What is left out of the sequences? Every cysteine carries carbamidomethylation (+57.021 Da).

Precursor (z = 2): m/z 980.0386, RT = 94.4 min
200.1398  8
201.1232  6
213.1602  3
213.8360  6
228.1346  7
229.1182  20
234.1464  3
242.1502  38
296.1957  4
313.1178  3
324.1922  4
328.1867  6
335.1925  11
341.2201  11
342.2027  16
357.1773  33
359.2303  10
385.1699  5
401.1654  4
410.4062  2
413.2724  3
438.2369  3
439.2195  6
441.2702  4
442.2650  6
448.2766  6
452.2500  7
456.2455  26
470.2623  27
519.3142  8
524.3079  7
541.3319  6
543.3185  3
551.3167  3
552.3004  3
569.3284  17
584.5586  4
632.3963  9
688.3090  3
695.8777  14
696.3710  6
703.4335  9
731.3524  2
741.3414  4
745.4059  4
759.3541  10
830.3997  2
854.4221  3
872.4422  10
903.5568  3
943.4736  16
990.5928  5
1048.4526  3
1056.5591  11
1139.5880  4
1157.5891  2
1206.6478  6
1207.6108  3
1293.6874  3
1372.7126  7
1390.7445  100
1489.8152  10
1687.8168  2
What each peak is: y13 (1390.7445); LQ internal (242.1502); DLQ internal (357.1773); b4 (470.2623); DLQV internal (456.2455); b2 (229.1182); b5 (569.3284); b3 (342.2027); y13²⁺ (695.8777); LQV internal (341.2201); y3 (335.1925); y14 (1489.8152); y6 (632.3963); y7 (703.4335); y5 (519.3142); QV-CO internal (200.1398); b4-H2O (452.2500); QV internal (228.1346); y13-H2O (1372.7126); a5 (541.3319); a4 (442.2650); y4 (448.2766); a2 (201.1232); y11 (1206.6478); y9 (990.5928); b3-H2O (324.1922); y14²⁺ (745.4059); PSSE internal (401.1654); b5-NH3 (552.3004); y2 (234.1464); b5-H2O (551.3167); y12 (1293.6874); y8 (903.5568)
Call: IDLQVPSSESK(lac)ALAITSK
Confidence: 90%
PTMs: lactylation on K11
Formula: C85H147N21O31
Mass error: +2.8 ppm

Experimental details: The sample is from Homo sapiens. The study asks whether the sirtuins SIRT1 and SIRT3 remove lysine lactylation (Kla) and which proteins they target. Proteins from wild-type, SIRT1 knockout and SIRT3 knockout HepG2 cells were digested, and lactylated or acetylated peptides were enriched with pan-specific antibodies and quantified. The sample: strain: HepG2; material: cells; health: hepatoblastoma; genotype: SIRT1 knockout; extract: lysine lactylation peptide enrichment (pan anti-Kla). Protein cleavage by trypsin. Measured on Q Exactive HF (HCD).